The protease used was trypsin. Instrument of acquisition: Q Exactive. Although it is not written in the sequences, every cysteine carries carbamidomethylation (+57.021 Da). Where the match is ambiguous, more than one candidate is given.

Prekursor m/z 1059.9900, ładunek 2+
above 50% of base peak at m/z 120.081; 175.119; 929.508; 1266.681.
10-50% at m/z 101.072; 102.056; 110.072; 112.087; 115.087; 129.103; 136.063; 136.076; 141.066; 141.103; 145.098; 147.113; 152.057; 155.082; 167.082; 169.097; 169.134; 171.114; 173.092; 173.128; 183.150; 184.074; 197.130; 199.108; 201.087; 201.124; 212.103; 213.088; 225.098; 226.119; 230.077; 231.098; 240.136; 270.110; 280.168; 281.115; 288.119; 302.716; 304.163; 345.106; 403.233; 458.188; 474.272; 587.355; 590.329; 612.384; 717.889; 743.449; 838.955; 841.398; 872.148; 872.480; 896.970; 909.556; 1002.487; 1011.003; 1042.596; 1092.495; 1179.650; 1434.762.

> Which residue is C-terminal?
Arginine [R].

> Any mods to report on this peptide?
Modified: yes (phosphorylation on S6).

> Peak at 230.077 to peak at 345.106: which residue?
Between the peaks lies a gap of 115.029, matching aspartate (D), for which the residue mass is 115.027.

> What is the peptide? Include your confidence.
NDDLES(ph)VSHLGEGVLAVER (prob. 99%)

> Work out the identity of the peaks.
y1 (175.119) | y2 (304.163) | y3 (403.233) | y4 (474.272) | y5 (587.355) | y7 (743.449) | y8 (872.480) | y9 (929.508) | y10 (1042.596) | y11 (1179.650) | y11²⁺ (590.329) | y12 (1266.681) | b2 (230.077) | b3 (345.106) | b4 (458.188) | y14-H3PO4 (1434.762) | y14-H3PO4²⁺ (717.889) | y16-H3PO4²⁺ (838.955) | b10-H3PO4 (1092.495) | prec-H3PO4²⁺ (1011.003) | internal LG (171.114) | internal SH (225.098) | imm(E) (102.056) | imm(H) (110.072) | imm(R-NH3) (112.087)

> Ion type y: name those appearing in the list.
y1, y2, y3, y4, y5, y7, y8, y9, y10, y11 and y12.

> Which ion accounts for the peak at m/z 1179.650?
Identity of m/z 1179.650: y11 - the last 11 residues (HLGEGVLAVER), charge 1+.

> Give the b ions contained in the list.
b2, b3 and b4.

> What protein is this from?
Uncharacterized protein (NCU04622, Q1K641), residues 294 to 312.